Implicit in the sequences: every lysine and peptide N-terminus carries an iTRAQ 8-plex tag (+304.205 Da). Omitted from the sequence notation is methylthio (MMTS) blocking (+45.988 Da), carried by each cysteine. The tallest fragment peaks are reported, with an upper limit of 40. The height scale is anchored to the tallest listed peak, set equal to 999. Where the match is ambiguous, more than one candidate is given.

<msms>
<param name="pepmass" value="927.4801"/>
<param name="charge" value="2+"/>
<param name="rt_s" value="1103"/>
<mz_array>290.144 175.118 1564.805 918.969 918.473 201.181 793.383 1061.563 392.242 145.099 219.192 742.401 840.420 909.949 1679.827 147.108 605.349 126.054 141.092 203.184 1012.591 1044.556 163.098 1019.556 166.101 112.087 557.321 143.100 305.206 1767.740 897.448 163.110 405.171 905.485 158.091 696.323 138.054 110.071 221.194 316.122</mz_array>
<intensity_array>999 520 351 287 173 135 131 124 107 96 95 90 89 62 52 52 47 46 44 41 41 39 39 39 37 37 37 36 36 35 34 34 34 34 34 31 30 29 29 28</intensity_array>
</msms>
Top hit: SVNHYRPPPPN(deam)DR 0.99
PTMs: deamidation on N11
Formula: C74[13C]7H124N25[15N]O24
Mass error: -1.6 ppm
Matched intensity: 76%
Bonds covered: 9 of 12
Measured neutral mass: 1852.946 Da
Peak identities: y1 (175.12), y2 (290.14), y3 (405.17), y6 (696.32), y7 (793.38), b1 (392.24), b3 (605.35), b4 (742.40), b5 (905.49), b6 (1061.56), b11 (1564.81), b12 (1679.83), b12++ (840.42), y1-NH3 (158.09), b6-NH3 (1044.56), prec-H2O++ (918.47), prec-NH3++ (918.97), Imm-H (110.07), Imm-R-NH3 (112.09)

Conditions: Sample organism: Trichinella pseudospiralis. Conditions of this sample: material: excretory-secretory products of muscle larvae; time: muscle larva stage; isolates mixed: USA, Australia, Russia (2 channels each). Digestion protease: trypsin. Instrument: Q Exactive.